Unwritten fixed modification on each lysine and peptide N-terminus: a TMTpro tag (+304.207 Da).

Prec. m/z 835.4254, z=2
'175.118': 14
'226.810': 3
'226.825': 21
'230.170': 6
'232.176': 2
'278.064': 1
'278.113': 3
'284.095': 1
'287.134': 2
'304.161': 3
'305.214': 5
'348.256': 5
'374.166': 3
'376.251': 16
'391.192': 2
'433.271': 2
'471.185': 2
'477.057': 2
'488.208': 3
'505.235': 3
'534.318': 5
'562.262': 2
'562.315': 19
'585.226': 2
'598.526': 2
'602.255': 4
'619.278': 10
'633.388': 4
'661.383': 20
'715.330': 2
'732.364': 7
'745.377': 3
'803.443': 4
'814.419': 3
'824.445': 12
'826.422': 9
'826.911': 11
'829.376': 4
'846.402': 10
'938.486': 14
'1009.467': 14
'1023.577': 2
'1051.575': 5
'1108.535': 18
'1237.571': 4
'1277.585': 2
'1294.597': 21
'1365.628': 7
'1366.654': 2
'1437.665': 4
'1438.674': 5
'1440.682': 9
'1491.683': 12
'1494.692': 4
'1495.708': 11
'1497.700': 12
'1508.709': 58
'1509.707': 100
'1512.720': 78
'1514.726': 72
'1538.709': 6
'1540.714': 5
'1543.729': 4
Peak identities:
  175.118 y1
  304.161 y2
  391.192 y3
  505.235 y4
  562.262 y5
  619.278 y6
  732.364 y7
  846.402 y8
  1009.467 y9
  1108.535 y10
  1237.571 y11
  1294.597 y12
  376.251 b1
  433.271 b2
  562.315 b3
  661.383 b4
  824.445 b5
  938.486 b6
  1051.575 b7
  287.134 y2-NH3
  374.166 y3-NH3
  488.208 y4-NH3
  602.255 y6-NH3
  715.330 y7-NH3
  829.376 y8-NH3
  348.256 a1
  534.318 a3
  633.388 a4
  1023.577 a7
  826.422 precursor-H2O(2+)
  826.911 precursor-NH3(2+)
  305.214 cleaved tag
Peptide matches: {"AGEVYNLGGNSER": "almost certain"}
Formula: C64[13C]7H113N19[15N]2O25; Monoisotopic mass: 1668.8392 Da; Mass error: -1.8 ppm; Matched intensity: 37%; Cleavages seen: 12 of 12; Measured neutral mass: 1668.836 Da

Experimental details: Sample source (organism): Bdellovibrio bacteriovorus HD100. Conditions of this sample: strain: HD100 and K-12 MG1655; material: cell pellet; genotype: wild type; medium: Ca/HEPES buffer. Digestion of the proteins employed trypsin. Note that the instrument was Orbitrap Fusion Lumos.